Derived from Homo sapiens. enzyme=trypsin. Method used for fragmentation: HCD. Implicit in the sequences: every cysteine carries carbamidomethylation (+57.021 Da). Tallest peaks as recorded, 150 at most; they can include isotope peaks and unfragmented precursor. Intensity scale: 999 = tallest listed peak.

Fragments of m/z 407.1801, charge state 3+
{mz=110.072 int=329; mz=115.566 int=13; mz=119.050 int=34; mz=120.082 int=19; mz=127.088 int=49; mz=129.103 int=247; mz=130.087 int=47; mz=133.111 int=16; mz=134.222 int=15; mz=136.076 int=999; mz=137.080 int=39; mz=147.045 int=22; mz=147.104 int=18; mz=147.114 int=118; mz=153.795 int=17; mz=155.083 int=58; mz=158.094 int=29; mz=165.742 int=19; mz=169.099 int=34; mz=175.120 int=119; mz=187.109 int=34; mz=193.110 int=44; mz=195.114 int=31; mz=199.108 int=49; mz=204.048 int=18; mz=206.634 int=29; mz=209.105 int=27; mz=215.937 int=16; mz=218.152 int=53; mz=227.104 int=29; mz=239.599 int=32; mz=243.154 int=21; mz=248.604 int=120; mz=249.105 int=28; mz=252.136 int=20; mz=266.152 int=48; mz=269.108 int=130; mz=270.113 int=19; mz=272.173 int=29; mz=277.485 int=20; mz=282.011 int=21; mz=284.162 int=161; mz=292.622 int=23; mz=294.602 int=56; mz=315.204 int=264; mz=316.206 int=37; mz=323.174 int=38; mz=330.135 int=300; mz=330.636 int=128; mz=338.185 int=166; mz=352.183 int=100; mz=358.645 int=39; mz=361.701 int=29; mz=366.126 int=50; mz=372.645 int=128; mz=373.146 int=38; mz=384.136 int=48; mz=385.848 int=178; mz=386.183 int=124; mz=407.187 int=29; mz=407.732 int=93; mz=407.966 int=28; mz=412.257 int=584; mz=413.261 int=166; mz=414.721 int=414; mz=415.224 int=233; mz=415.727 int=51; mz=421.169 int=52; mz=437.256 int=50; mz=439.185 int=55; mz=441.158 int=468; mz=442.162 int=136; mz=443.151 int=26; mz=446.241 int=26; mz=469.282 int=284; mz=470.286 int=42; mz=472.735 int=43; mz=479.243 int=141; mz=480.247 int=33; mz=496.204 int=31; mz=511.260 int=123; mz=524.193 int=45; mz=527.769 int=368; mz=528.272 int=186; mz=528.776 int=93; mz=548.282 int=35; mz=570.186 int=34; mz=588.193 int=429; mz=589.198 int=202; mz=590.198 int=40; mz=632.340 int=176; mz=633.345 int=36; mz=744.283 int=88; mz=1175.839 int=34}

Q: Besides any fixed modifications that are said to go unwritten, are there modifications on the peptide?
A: Yes (oxidation on M5).

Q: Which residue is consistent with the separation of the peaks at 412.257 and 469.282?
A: The gap amounts to 57.025; the matching residue is glycine (G) at residue mass 57.021.

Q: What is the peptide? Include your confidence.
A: HMDGM(ox)YGPPAK - 0.99

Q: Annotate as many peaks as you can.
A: Imm-H (110.072), int. GP-CO (127.088), y1-H2O (129.103), y1-NH3 (130.087), Imm-Y (136.076), Imm-Y isotope (137.080), y1 (147.114), int. GP (155.083), int. PA (169.099), int. PP (195.114), y4++ (206.634), y2 (218.152), int. GPP (252.136), int. PPA (266.152), b2 (269.108), b2 isotope (270.113), b5++ (294.602), y3 (315.204), y3 isotope (316.206), int. GPPA (323.174), b3-H2O (366.126), b3 (384.136), p-CH4SO+++ (385.848), p-CH4SO+++ isotope (386.183), y4 (412.257), y4 isotope (413.261), b4 (441.158), b4 isotope (442.162), y5 (469.282), y5 isotope (470.286), b5-CH4SO (524.193), b5-H2O (570.186), b5 (588.193), b5 isotope (589.198), b5 2nd isotope (590.198), y6 (632.340), y6 isotope (633.345), b7-CH4SO (744.283)

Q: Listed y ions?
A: y1, y2, y3, y4, y5 and y6.

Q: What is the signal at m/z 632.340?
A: For m/z 632.340, the assignment is y6: the last 6 residues (YGPPAK), charge 1+.